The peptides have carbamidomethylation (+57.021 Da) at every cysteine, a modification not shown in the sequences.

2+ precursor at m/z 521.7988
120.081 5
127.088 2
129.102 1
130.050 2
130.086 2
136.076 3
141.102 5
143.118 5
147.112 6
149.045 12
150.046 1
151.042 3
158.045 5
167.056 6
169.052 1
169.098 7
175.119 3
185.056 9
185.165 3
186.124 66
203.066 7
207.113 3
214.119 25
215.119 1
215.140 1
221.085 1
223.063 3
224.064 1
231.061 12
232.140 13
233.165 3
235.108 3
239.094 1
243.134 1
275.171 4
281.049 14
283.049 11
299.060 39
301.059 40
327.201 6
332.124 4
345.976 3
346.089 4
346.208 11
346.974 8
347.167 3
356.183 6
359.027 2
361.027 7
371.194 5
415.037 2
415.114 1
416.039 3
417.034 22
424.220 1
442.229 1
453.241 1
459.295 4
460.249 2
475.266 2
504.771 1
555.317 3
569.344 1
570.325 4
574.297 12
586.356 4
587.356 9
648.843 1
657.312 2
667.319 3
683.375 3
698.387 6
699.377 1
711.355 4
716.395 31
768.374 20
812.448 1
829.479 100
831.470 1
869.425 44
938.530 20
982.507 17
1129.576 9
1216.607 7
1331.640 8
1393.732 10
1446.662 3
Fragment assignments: 147.112 [y1] | 275.171 [y2] | 346.208 [y3] | 459.295 [y4] | 587.356 [y5] | 716.395 [y6] | 829.479 [y7] | 214.119 [b2] | 327.201 [b3] | 129.102 [y1-18] | 130.086 [y1-17] | 570.325 [y5-17] | 698.387 [y6-18] | 699.377 [y6-17] | 812.448 [y7-17] | 186.124 [a2] | 371.194 [int. LEQ] | 442.229 [int. EQIA]
Best hit: NVLEQIAQK
Est. probability: 0.99
Next best: none close
Calculated monoisotopic mass: 1041.5819 Da; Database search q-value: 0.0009; Precursor neutral mass: 1041.583 Da; Residues the ladder does not order: N1-V2

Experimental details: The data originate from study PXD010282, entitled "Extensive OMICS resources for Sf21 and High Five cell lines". Species listed for the study: Spodoptera frugiperda and Trichoplusia ni. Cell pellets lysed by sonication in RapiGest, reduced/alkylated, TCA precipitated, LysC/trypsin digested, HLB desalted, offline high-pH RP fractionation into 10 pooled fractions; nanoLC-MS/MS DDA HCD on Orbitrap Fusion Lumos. Recorded for this sample: strain: High Five; material: cells; extract: tryptic peptides, high pH reversed-phase prefractionated; method: MaxQuant Andromeda peak list, HCD FTMS. Digestion enzyme: trypsin. Fragment m/z values are singly charged equivalents where a charge could be assigned, and as recorded otherwise.